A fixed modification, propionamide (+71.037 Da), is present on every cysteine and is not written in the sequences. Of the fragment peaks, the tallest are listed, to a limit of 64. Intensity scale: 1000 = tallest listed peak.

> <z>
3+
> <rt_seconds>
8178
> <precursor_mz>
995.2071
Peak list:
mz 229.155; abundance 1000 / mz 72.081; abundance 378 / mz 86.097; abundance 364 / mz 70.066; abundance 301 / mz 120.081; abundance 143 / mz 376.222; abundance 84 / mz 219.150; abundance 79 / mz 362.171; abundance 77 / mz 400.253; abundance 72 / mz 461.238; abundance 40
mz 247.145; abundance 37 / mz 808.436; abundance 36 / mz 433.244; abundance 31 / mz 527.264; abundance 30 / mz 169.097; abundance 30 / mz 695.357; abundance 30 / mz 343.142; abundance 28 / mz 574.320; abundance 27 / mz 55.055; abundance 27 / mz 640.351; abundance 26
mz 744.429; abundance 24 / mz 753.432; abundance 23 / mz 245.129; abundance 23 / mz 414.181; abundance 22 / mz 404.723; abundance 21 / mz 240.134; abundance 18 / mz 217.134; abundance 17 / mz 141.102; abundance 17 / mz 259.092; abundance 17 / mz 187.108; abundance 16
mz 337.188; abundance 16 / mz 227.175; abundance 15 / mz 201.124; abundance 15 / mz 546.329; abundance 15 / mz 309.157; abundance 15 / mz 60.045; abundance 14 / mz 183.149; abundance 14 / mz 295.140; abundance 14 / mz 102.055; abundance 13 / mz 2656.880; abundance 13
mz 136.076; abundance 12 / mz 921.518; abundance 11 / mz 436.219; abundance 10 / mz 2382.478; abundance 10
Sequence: FVDVLGLEEESLGSVPAPACALLLLFPL
How sure: 0.90
Theoretical neutral mass: 2982.6028 Da
Intensity explained: 90%
Organism: Homo sapiens
Peaks accounted for: {"60.045": "Imm-S", "70.066": "Imm-P", "72.081": "Imm-V", "86.097": "Imm-L/I", "102.055": "Imm-E", "120.081": "Imm-F", "141.102": "internal-PA-CO", "169.097": "internal-PA", "187.108": "internal-SV", "201.124": "internal-SL", "217.134": "internal-FP-CO", "219.150": "a2", "227.175": "internal-LL", "229.155": "y2", "240.134": "internal-APA", "245.129": "internal-FP", "247.145": "b2", "259.092": "internal-EE", "337.188": "internal-PAPA", "343.142": "internal-PAC", "362.171": "b3", "376.222": "y3", "414.181": "internal-APAC", "433.244": "a4", "461.238": "b4", "527.264": "internal-PACAL", "546.329": "a5", "574.320": "b5", "640.351": "internal-PACALL", "744.429": "b7"}

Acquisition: Organism: Homo sapiens. The sample: strain: SH-SY5Y; material: cell lysate tryptic digest (pooled, untreated cells); treatment: none (unconverted control digest); dose: none. The digest was prepared with trypsin. Acquisition instrument: Q Exactive.